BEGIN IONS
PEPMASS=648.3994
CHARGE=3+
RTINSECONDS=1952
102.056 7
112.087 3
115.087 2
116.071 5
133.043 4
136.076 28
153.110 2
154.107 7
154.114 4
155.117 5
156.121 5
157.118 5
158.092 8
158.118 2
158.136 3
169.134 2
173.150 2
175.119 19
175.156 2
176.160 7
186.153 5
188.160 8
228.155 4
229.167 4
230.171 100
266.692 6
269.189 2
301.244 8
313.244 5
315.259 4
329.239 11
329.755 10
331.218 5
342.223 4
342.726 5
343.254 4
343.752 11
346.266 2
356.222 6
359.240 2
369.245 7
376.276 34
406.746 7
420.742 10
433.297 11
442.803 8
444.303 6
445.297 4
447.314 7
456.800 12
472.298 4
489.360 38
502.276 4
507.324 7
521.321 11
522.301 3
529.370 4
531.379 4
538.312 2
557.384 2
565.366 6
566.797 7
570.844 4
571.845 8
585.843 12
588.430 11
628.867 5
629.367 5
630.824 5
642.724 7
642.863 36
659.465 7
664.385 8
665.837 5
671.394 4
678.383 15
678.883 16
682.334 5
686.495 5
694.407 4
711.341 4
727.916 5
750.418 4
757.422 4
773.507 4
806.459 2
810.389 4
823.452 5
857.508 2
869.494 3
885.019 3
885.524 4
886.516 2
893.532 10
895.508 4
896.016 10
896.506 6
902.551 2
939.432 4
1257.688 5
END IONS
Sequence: (+229.16)-VK(+229.16)PEEENAVLK(+229.16) - high
Error: +2.9 ppm | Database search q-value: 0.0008 | Observed mass: 1942.176 Da
Interpreted peaks: {"376.28": "y1", "489.36": "y2", "588.43": "y3", "659.47": "y4", "773.51": "y5", "902.55": "y6", "1257.69": "y9", "329.24": "b1", "686.50": "b2", "343.75": "b2²⁺", "456.80": "b4²⁺", "521.32": "b5²⁺", "585.84": "b6²⁺", "642.86": "b7²⁺", "678.38": "b8²⁺", "727.92": "b9²⁺", "885.52": "y6-NH3", "301.24": "a1", "642.72": "prec-NH3³⁺", "102.06": "immonium E", "230.17": "intact tag", "678.88": "b8²⁺ iso1"}
Looks chimeric with: (+229.16)-RPVEEYEQC(+57.02)YLAR, charge 3, m/z 647.99; its peaks: y1 175.12, y3 359.24, y4 522.30, y5 682.33, y6 810.39, y7 939.43

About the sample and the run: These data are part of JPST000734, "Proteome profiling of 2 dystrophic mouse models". Material from Mus musculus was analysed. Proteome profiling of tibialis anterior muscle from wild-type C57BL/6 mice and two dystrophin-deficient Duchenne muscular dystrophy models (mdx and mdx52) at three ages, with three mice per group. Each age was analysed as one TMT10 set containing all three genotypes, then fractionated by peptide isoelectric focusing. Sample details: strain: C57BL/6 background; material: tibialis anterior muscle; health: mixed: healthy and Duchenne muscular dystrophy models; time: 80 weeks of age; multiplexed genotypes: wild type, mdx, mdx52 (3 mice each); fraction: IEF fraction 72. enzyme=trypsin. Acquisition details: instrument Q Exactive, fragmentation HCD.